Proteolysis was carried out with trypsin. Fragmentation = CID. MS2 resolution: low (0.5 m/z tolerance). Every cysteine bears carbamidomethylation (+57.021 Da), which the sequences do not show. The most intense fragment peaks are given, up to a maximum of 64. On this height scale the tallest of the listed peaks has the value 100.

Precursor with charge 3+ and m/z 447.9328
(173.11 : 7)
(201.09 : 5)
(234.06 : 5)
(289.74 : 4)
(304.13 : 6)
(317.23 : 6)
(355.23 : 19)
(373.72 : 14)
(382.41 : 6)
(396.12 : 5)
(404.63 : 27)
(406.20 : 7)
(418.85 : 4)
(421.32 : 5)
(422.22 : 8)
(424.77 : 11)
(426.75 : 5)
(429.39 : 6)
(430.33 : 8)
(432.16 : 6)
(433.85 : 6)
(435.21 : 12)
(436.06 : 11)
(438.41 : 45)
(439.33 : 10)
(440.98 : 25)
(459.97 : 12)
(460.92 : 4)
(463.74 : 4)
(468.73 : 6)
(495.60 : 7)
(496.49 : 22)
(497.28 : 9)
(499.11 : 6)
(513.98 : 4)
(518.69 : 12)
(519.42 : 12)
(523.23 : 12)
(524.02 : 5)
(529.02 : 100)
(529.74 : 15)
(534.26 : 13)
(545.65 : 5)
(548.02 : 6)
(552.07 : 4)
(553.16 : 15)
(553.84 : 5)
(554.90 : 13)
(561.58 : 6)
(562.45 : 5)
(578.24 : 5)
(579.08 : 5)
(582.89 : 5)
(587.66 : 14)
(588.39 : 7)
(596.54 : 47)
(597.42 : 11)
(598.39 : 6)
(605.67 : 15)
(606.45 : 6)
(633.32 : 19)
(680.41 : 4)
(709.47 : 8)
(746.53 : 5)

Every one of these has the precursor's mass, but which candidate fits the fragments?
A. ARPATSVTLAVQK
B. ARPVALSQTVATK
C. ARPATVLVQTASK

C (ARPATVLVQTASK). Matched b and y ions per candidate: 4 for A, 5 for B and 17 for C.

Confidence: almost certain
Ion assignments: 234.06 y2, 317.23 y6++, 355.23 b7++, 373.72 y7++, 404.63 b8++, 406.20 y4, 459.97 b9-H2O++, 519.42 b10++, 534.26 y5, 554.90 b11++, 596.54 b6, 597.42 b6 13C, 633.32 y6, 709.47 b7, 746.53 y7